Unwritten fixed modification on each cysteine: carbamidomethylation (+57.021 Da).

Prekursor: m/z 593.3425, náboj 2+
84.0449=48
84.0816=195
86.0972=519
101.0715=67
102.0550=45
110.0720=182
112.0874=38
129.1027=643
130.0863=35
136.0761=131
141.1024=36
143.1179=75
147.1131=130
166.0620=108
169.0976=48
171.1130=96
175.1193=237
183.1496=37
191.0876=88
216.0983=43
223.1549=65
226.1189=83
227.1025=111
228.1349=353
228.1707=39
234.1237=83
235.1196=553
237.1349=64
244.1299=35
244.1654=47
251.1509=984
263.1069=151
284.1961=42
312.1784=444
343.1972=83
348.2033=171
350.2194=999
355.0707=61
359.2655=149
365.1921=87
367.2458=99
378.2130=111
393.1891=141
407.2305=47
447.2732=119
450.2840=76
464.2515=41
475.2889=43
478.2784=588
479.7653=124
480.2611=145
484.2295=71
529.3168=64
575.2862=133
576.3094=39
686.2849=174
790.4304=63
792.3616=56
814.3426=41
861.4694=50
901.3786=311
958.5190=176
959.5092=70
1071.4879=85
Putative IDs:
#1 KVPASEVGATVK	90%
PTMs: none; Formula: C52H92N14O17; Explained intensity: 16%; Bonds covered: 5 of 11; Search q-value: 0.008; Species: Streptomyces rimosus; Stretches of unproven order: K1-V2, S5-V7, G8-V11
Fragment matches:
m/z 84.0449: E-H2O immonium
m/z 84.0816: K-NH3 immonium
m/z 102.0550: E immonium
m/z 129.1027: y1-H2O
m/z 130.0863: y1-NH3
m/z 147.1131: y1
m/z 228.1707: b2
m/z 343.1972: y7-H2O++
m/z 475.2889: y5
m/z 479.7653: y10++
m/z 790.4304: y8
m/z 861.4694: y9
m/z 958.5190: y10

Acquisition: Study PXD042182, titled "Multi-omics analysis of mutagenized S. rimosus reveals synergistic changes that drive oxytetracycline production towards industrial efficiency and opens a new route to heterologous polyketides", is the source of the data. Sample species: Streptomyces rimosus subsp. rimosus. Sample conditions: material: cells. Digestion enzyme: trypsin. Acquisition instrument: Q Exactive HF. The peak lists were processed by MaxQuant, which moves fragments of known charge to their 1+ m/z.